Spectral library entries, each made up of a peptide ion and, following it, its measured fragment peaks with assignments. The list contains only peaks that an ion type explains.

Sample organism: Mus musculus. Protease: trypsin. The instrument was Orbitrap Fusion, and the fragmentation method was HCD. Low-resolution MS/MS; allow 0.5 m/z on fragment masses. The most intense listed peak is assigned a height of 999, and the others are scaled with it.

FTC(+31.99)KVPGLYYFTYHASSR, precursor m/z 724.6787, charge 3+
136.2	301 immonium Y
175.1	72 y1
221.1	133 a2
244.1	81 y2-H2O
249.1	103 b2
279.3	90 y5++
349.2	62 y3
360.9	56 y6++
384.1	64 b3
403.3	72 y4-NH3
411.2	73 y7++
420.3	180 y4
484.7	86 y8++
521.4	108 b9++ or y13+++
557.2	192 y5
566.5	127 y9++
611.4	112 b5
781.6	999 y13++
821.4	232 y7
822.3	128 y7 isotope
831.1	128 y14++
912.4	54 b15++
968.5	272 y8
969.5	94 y8 isotope
1041.5	49 b9
1131.5	203 y9
1132.5	115 y9 isotope
1294.5	75 y10
1295.6	63 y10 isotope
Estimated confidence: very likely, 90%